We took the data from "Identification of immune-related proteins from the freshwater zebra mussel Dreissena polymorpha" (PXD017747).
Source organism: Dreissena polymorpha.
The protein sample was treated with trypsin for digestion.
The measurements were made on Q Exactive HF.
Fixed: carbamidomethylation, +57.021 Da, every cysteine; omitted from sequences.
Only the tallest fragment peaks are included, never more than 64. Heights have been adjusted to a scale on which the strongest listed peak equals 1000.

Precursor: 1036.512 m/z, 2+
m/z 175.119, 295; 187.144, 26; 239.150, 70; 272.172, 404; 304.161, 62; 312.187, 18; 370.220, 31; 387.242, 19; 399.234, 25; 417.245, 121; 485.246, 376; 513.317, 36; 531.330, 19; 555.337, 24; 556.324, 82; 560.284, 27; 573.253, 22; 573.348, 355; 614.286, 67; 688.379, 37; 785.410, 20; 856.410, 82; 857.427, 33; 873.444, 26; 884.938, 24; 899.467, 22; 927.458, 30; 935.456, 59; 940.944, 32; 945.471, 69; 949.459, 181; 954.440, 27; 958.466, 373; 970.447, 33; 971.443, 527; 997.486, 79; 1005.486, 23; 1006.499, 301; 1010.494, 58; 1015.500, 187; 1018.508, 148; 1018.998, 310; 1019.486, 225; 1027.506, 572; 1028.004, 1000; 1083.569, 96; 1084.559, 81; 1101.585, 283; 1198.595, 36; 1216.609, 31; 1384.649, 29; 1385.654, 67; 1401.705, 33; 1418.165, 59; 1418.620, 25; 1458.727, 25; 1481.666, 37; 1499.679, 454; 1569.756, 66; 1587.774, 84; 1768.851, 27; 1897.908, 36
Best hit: VRNDELEDYLHDIRER
Certainty: 99%
Theoretical neutral mass: 2071.0083 Da
Intensity explained: 64%
Protein: Myosin motor domain-containing protein (DPMN_026642, A0A9D4RDQ0)
Stretches of unproven order: V1-N3, L6-E7, Y9-H11, I13-R14
Peak labels:
1028.004 p-NH3 2+
1027.506 p-H2O 2+
971.443 b8
1499.679 b12
485.246 b4
573.348 y4
175.119 y1
1101.585 y8
949.459 b15 2+
1083.569 y8-H2O
1587.774 y12
856.410 b7
556.324 y4-NH3
1084.559 y8-NH3
239.150 b2-NH3
614.286 b5
1569.756 y12-H2O
304.161 y2
688.379 y5
1481.666 b12-H2O
1897.908 b15
1198.595 y9-H2O
940.944 b15-NH3 2+
1216.609 y9
370.220 b3
1384.649 b11
1768.851 b14
399.234 int(IRE)
1458.727 y11
555.337 y4-H2O
884.938 b14 2+